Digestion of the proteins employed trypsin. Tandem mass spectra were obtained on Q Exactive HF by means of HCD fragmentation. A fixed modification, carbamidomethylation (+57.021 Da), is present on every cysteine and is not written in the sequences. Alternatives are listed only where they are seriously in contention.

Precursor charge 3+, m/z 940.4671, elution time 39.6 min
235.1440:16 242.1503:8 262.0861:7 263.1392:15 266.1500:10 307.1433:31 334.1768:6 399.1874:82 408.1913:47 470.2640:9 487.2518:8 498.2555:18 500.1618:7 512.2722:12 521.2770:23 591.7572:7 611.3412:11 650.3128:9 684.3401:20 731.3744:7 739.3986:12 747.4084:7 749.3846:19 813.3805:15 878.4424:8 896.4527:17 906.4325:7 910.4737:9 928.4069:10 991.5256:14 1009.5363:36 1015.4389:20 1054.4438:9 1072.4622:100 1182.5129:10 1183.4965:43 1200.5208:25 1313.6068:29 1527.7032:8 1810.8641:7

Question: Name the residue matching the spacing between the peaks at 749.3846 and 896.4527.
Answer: Measured gap 147.0681 versus residue mass 147.0684: a match to phenylalanine (F).

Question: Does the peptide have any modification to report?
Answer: None.

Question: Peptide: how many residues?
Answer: It has 25 residues.

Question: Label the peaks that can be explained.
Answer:
m/z 307.1433: y2
m/z 408.1913: y3
m/z 521.2770: y4
m/z 684.3401: y5
m/z 813.3805: y6
m/z 928.4069: y7
m/z 1015.4389: y8
m/z 1072.4622: y9
m/z 1200.5208: y10
m/z 1313.6068: y11
m/z 1527.7032: y13
m/z 1810.8641: y16
m/z 263.1392: b2
m/z 334.1768: b3
m/z 650.3128: b6
m/z 749.3846: b7
m/z 896.4527: b8
m/z 1009.5363: b9
m/z 1054.4438: y9-18
m/z 1182.5129: y10-18
m/z 1183.4965: y10-17
m/z 591.7572: y10-18^2+
m/z 731.3744: b7-18
m/z 878.4424: b8-18
m/z 991.5256: b9-18
m/z 235.1440: a2
m/z 242.1503: internal LQ
m/z 262.0861: internal TC
m/z 399.1874: internal PSVD
m/z 498.2555: internal PSVDV
m/z 611.3412: internal PSVDVL

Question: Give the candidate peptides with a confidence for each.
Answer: YVATSQVFLPSVDVLQGSDEYLTCK 99%

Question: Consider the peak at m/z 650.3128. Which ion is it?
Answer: m/z 650.3128 is due to b6, that is, the first 6 residues (YVATSQ), charge 1+.

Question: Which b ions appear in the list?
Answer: b2, b3, b6, b7, b8 and b9.